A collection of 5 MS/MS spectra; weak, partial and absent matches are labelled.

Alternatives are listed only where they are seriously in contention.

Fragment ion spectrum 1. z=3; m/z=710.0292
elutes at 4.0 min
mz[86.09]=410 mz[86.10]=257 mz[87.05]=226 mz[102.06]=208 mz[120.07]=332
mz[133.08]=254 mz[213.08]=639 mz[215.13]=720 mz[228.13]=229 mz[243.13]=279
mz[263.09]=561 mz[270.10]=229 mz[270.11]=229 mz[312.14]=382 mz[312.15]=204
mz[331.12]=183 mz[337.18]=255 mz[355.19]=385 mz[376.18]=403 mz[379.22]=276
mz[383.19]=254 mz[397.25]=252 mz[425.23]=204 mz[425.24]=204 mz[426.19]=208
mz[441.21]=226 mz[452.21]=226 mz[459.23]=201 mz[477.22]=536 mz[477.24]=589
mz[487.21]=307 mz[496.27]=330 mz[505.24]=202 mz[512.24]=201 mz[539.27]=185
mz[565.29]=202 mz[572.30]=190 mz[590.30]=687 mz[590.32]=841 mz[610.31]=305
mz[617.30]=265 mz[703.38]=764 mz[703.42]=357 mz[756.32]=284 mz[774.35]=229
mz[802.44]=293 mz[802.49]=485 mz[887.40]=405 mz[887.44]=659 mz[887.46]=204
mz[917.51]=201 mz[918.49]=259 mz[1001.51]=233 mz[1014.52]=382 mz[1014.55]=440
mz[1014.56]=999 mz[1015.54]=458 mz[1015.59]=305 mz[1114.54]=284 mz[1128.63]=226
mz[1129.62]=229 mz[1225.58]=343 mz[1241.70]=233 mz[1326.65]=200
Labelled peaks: 376.18 = y3 | 477.24 = y4 | 590.32 = y5 | 1014.55 = y9 | 243.13 = b2 | 505.24 = b4 | 1114.54 = b10 | 1326.65 = b12 | 459.23 = y4-H2O | 572.30 = y5-H2O | 487.21 = b4-H2O | 756.32 = b7-H2O | 1015.54 = y9 M+1
Top candidate: ELFDPN(deam)GILNPDVIITNDK, probability 0.40; or ELFDPNGILN(deam)PDVIITNDK, probability 0.25; or ELFDPNGLLN(deam)PDVIITNDK, probability 0.25

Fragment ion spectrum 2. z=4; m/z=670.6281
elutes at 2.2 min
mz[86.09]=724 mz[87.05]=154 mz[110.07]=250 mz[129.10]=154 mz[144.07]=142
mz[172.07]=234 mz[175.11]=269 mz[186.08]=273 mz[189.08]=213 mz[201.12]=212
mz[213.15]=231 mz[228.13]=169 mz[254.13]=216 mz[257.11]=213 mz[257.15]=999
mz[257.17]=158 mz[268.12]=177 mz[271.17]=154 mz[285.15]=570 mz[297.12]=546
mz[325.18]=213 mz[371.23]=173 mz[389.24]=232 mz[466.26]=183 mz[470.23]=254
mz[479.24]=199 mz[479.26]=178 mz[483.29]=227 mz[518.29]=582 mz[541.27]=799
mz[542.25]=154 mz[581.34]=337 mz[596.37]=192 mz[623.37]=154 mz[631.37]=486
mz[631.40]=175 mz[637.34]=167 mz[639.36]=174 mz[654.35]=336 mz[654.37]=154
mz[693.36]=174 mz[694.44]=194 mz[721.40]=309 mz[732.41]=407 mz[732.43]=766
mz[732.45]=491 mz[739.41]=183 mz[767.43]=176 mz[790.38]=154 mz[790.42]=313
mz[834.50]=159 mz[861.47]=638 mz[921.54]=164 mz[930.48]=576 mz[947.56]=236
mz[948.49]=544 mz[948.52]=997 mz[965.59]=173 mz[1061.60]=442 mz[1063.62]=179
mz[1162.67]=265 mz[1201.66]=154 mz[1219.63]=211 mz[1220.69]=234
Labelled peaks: 518.29 = y4 | 631.37 = y5 | 732.43 = y6 | 861.47 = y7 | 948.49 = y8 | 1061.60 = y9 | 1219.63 = y11 | 1162.67 = y21^2 | 470.23 = b4 | 541.27 = b5 | 654.35 = b6 | 930.48 = y8-H2O | 1201.66 = y11-H2O | 948.52 = y17-NH3^2 | 268.12 = b2-NH3 | 637.34 = b6-NH3 | 86.09 = Imm-L/I
Top candidate: (cam)-NIANAILIKPNQIGTISETLETIR, probability 0.35

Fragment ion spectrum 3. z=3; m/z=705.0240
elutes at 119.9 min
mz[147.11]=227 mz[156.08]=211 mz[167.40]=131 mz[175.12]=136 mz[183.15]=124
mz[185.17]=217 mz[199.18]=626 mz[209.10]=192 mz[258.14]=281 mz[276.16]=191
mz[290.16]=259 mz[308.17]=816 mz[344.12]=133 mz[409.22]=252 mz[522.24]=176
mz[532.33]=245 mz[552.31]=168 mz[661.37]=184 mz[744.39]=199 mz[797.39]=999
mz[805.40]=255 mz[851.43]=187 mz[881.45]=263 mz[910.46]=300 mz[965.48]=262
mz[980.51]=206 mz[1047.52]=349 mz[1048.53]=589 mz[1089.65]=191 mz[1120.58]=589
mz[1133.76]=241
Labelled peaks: 147.11 = y1 | 276.16 = y2 | 797.39 = y7 | 910.46 = y8 | 1047.52 = y9 | 308.17 = b3 | 409.22 = b4 | 258.14 = y2-H2O | 290.16 = b3-H2O | 1048.53 = y9 M+1
Top candidate: VAHTEAGGITQHIGAYMVEK with an M+1 precursor, probability 0.90
Protein match: Translation initiation factor IF-2 (infB, P55972)
Organism: Helicobacter pylori

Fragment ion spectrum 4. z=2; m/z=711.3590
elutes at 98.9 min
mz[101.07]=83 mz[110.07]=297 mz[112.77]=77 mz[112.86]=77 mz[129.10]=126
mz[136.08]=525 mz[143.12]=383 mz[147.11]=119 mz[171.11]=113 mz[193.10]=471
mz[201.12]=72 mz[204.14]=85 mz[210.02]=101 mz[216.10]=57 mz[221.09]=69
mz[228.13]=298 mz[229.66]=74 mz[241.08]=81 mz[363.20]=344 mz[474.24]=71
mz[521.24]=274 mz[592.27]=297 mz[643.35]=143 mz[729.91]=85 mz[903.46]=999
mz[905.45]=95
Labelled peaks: 147.11 = y1 | 204.14 = y2 | 521.24 = y5 | 592.27 = y6 | 903.46 = y9 | 171.11 = b2 | 228.13 = b3 | 129.10 = y1-H2O | 143.12 = a2 | 193.10 = GY-CO internal | 221.09 = GY internal | 101.07 = Imm-Q | 136.08 = Imm-Y
Top candidate: AVGYQPTLAGEMGK, probability 0.99
Protein match: ATP synthase subunit beta (atpD, P55988)
Organism: Helicobacter pylori

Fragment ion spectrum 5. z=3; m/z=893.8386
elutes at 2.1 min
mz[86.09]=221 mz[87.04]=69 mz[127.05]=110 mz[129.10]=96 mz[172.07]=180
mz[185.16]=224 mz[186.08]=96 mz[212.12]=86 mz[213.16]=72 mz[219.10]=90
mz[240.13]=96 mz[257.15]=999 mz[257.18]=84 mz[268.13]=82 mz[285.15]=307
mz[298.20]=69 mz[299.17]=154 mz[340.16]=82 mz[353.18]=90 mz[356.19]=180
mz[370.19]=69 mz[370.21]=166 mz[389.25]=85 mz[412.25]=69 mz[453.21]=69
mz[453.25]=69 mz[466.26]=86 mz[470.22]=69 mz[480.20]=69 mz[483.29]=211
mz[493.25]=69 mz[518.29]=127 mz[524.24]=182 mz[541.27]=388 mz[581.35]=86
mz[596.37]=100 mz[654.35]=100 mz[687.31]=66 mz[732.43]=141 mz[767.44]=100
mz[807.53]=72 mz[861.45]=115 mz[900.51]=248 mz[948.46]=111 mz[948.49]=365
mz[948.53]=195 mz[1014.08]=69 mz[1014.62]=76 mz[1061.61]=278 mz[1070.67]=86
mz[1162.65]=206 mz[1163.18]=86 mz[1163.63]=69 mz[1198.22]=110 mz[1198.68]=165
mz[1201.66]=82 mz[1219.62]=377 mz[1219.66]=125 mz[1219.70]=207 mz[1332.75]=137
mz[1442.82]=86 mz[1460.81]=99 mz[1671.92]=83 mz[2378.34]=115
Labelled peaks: 389.25 = y3 | 518.29 = y4 | 732.43 = y6 | 948.49 = y8 | 1162.65 = y10 | 1219.66 = y11 | 1332.75 = y12 | 1460.81 = y13 | 1671.92 = y15 | 900.51 = y16^2 | 356.19 = b3 | 541.27 = b5 | 654.35 = b6 | 767.44 = b7 | 1219.70 = b11 | 1201.66 = y11-H2O | 948.53 = y17-NH3^2 | 1061.61 = y19-NH3^2 | 2378.34 = y22-NH3 | 268.13 = b2-NH3 | 453.21 = b4-NH3 | 524.24 = b5-NH3 | 370.21 = IANA internal | 412.25 = NAIL internal | 86.09 = Imm-L/I
Top candidate: (cam)-NIANAILIKPNQIGTISETLETIR, probability 0.60

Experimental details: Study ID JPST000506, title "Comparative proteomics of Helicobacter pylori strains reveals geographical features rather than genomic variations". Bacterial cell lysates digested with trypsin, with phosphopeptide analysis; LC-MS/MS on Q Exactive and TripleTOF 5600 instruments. Enzyme: trypsin.